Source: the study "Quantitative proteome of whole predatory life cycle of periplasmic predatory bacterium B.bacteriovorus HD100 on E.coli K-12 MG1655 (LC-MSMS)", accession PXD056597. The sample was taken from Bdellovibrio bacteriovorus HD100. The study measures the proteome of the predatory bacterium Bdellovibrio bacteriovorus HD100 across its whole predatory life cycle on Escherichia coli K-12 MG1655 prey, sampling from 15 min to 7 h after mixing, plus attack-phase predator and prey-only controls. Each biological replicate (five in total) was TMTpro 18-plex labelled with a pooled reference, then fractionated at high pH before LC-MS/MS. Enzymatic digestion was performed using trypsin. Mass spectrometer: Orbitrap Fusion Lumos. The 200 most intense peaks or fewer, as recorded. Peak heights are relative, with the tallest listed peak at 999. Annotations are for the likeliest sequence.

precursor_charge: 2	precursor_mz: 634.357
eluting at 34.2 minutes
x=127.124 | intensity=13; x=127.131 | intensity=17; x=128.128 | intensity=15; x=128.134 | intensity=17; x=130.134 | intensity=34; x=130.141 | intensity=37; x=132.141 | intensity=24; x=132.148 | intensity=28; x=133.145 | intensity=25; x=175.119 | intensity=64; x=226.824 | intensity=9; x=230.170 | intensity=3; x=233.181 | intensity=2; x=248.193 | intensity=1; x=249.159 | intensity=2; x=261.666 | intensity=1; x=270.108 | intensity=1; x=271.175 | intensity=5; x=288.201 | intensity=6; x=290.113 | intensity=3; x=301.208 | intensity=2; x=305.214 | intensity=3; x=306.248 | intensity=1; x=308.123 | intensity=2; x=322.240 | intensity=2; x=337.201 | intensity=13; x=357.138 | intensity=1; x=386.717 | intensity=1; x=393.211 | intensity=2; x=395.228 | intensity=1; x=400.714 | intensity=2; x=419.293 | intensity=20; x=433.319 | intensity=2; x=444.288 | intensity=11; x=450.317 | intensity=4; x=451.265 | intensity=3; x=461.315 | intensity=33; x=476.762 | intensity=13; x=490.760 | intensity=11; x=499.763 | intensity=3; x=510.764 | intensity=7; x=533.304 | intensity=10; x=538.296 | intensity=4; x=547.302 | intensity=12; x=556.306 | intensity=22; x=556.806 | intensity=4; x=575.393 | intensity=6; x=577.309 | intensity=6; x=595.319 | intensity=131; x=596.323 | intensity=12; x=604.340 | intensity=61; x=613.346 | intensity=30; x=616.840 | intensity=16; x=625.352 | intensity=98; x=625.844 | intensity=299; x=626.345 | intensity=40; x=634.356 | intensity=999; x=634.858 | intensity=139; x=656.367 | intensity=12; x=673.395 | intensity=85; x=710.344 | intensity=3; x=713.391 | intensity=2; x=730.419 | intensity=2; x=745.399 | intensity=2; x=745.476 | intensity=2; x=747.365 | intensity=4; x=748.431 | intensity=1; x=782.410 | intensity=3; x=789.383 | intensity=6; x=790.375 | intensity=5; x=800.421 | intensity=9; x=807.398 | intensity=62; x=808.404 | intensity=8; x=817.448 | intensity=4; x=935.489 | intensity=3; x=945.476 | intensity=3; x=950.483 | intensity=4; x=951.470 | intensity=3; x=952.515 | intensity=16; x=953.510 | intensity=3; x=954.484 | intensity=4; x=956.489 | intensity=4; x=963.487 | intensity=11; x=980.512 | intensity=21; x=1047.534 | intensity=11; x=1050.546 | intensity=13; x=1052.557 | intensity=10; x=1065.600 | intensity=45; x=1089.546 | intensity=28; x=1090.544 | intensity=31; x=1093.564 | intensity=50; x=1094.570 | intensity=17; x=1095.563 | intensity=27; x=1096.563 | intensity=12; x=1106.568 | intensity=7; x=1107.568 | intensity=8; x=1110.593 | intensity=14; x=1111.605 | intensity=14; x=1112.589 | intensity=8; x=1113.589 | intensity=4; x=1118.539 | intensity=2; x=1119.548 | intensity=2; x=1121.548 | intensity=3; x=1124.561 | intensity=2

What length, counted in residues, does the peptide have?
Residues: 8.

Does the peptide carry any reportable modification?
Yes, the peptide has a TMTpro tag on the N-terminus.

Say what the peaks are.
175.119: y(1), 288.201: y(2), 451.265: y(3), 538.296: y(4), 595.319: y(5), 710.344: y(6), 807.398: y(7), 461.315: b(1), 673.395: b(3), 730.419: b(4), 817.448: b(5), 980.512: b(6), 490.760: b(6)²⁺, 547.302: b(7)²⁺, 271.175: y(2)-NH3, 577.309: y(5)-H2O, 789.383: y(7)-H2O, 790.375: y(7)-NH3, 656.367: b(3)-NH3, 713.391: b(4)-NH3, 800.421: b(5)-NH3, 400.714: b(5)-NH3²⁺, 963.487: b(6)-NH3, 433.319: a(1), 952.515: a(6), 625.352: prec-H2O²⁺, 625.844: prec-NH3²⁺, 634.356: prec²⁺, 270.108: int PDG, 290.113: int GSY-H2O, 308.123: int GSY, 357.138: int PDGS, 305.214: whole tag, 127.124: reporter, 127.131: reporter, 128.128: reporter, 128.134: reporter, 130.134: reporter, 130.141: reporter, 132.141: reporter, 132.148: reporter, 133.145: reporter, 596.323: y(5)+i, 626.345: prec-NH3²⁺+i, 634.858: prec²⁺+i, 808.404: y(7)+i

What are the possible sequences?
[TMTpro]-RPDGSYIR (prob. 99%)

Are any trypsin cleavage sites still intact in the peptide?
None present.